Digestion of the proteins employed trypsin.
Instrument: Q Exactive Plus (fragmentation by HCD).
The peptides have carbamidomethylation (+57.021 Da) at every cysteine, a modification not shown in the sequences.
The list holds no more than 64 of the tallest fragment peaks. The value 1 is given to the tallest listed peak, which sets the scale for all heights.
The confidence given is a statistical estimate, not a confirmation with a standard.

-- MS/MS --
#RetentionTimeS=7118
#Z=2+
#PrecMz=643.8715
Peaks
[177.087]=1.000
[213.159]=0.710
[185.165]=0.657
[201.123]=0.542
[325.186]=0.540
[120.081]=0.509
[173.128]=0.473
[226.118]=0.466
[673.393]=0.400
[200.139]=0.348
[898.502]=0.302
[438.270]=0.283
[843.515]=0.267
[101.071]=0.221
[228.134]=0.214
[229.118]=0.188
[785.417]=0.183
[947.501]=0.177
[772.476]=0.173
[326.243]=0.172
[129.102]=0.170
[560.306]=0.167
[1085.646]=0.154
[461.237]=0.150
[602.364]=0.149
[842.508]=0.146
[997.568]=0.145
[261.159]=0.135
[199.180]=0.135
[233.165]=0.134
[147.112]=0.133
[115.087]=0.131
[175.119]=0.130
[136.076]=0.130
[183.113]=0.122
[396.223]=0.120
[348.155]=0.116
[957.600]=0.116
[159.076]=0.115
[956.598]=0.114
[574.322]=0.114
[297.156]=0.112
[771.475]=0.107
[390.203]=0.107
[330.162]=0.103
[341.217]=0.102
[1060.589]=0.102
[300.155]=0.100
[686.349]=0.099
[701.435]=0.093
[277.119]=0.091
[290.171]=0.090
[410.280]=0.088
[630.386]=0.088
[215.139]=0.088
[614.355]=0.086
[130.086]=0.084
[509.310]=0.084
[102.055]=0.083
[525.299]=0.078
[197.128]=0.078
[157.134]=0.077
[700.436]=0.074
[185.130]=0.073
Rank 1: LVLFEAPQVISA (99%)
Modifications: none
Elemental formula: C61H99N13O17
Calculated mass: 1285.7282 Da
Mass error: +0.2 ppm
Intensity explained: 48%
Bond coverage: 6 of 11
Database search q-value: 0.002
Observed mass: 1285.728 Da
Peak annotations: 101.071 -> imm. Q; 102.055 -> imm. E; 120.081 -> imm. F; 159.076 -> y2-H2O; 177.087 -> y2; 185.165 -> a2; 213.159 -> b2; 290.171 -> y3; 297.156 -> int(APQ); 325.186 -> int(PQV); 326.243 -> b3; 341.217 -> int(QVI); 348.155 -> int(FEA); 390.203 -> int(LFE); 396.223 -> int(APQV); 438.270 -> int(PQVI); 461.237 -> int(LFEA); 525.299 -> int(PQVIS); 614.355 -> y6; 673.393 -> b6; 898.502 -> b8; 997.568 -> b9